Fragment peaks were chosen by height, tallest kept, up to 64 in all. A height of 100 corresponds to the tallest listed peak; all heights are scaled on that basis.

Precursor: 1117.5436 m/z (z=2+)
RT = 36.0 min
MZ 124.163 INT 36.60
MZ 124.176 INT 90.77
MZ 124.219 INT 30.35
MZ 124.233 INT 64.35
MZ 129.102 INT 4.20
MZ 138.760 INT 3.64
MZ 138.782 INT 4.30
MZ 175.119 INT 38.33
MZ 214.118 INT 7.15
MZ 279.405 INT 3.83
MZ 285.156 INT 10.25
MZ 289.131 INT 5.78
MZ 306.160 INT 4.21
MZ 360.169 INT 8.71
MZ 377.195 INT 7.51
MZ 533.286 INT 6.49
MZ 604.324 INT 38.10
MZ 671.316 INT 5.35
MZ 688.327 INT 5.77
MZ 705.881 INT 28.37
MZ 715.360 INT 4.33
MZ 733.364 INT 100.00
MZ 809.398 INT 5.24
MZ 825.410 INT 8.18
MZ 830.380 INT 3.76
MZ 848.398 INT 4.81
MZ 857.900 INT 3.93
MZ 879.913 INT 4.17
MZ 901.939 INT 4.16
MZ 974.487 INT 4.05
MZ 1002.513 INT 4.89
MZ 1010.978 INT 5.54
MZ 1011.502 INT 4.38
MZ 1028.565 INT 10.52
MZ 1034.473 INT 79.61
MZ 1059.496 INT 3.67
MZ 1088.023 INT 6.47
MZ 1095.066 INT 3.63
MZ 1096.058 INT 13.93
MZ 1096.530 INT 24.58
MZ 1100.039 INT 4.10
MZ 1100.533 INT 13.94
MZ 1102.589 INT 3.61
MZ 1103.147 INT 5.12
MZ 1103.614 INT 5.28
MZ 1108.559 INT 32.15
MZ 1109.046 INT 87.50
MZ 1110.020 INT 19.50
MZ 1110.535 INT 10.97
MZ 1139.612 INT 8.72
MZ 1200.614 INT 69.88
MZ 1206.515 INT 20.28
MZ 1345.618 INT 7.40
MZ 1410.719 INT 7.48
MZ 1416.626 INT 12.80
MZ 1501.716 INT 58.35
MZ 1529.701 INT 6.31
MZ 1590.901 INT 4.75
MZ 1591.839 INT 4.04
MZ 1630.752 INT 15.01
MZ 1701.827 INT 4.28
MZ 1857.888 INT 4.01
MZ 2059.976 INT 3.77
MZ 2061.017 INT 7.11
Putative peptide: VNAFANALARGDWDEAGVAMR
Posterior probability: 99%
Chemical formula: C96H148N30O30S
Theoretical neutral mass: 2233.0698 Da
Precursor error: +1.3 ppm
Share of listed intensity explained: 57%
Taxon: Akkermansia muciniphila
Precursor neutral mass: 2233.073 Da
Peaks accounted for:
175.119  y1 +R
306.160  y2 +M
377.195  y3 +A
533.286  y5 +GV
604.324  y6 +A
733.364  y7 +E
848.398  y8 +D
1034.473  y9 +W
1206.515  y11 +GD
809.398  y15^2
901.939  y17^2 +AN
1010.978  y19^2 +AF
214.118  b2 +VN
285.156  b3 +A
1028.565  b10
1200.614  b12 +GD
1501.716  b14 +WD
1630.752  b15 +E
879.913  b17^2 +AG
1857.888  b18 +V
2059.976  b20 +AM
289.131  y2-NH3
360.169  y3-NH3
715.360  y7-H2O
830.380  y8-H2O
1416.626  y13-NH3
1529.701  y14-NH3
857.900  y16-NH3^2
1059.496  y20-NH3^2
671.316  b7-NH3
1109.046  precursor-NH3^2

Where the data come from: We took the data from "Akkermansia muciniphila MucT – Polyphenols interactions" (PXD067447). The origin of the sample is Akkermansia muciniphila ATCC BAA-835. Protein cleavage by trypsin. Instrument used: Orbitrap Exploris 480. Fragmentation used: HCD.